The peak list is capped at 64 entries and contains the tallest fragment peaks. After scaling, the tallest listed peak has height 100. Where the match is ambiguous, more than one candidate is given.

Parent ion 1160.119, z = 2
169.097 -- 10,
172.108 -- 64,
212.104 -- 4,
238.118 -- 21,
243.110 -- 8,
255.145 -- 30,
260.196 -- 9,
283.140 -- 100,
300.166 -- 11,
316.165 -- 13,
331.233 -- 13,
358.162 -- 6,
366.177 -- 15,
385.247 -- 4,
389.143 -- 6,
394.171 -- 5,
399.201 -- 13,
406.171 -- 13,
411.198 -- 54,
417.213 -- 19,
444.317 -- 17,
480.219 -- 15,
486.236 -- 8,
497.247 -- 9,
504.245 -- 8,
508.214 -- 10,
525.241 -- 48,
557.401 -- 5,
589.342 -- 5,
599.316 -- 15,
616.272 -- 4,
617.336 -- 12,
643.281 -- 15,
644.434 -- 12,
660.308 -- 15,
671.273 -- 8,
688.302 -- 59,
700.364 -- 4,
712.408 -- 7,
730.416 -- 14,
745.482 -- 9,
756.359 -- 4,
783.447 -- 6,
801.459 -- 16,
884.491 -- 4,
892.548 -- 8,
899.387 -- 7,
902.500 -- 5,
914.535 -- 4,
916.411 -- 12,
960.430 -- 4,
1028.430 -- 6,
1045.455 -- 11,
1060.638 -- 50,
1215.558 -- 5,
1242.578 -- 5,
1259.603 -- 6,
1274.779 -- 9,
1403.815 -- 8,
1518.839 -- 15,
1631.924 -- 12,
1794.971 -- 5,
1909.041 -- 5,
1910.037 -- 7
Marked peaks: 260.196 = y2, 331.233 = y3, 444.317 = y4, 557.401 = y5, 644.434 = y6, 745.482 = y7, 892.548 = y8, 1060.638 = y10, 1274.779 = y12, 1403.815 = y13, 1518.839 = y14, 1631.924 = y15, 1794.971 = y16, 1909.041 = y17, 283.140 = b2, 411.198 = b3, 525.241 = b4, 688.302 = b5, 916.411 = b7, 1045.455 = b8, 394.171 = b3-NH3, 508.214 = b4-NH3, 671.273 = b5-NH3, 899.387 = b7-NH3, 1028.430 = b8-NH3, 255.145 = a2, 497.247 = a4, 660.308 = a5, 169.097 = PA internal, 243.110 = QN internal, 316.165 = PAF internal, 358.162 = LDE internal, 385.247 = SLLA internal, 406.171 = QNY internal, 417.213 = TPAF internal, 504.245 = PAFTS internal, 1910.037 = y17 13C
Rank 1: [Carbamidomethyl]-PQQNYLDELTPAFTSLLAIK
Confidence in the match: moderate, 70%
Other candidates: other - very low, 30%
Neutral mass: 2318.223 Da

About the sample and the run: Species: Escherichia coli. Peptides were generated by digestion with trypsin. Instrument: Q Exactive (fragmentation by HCD).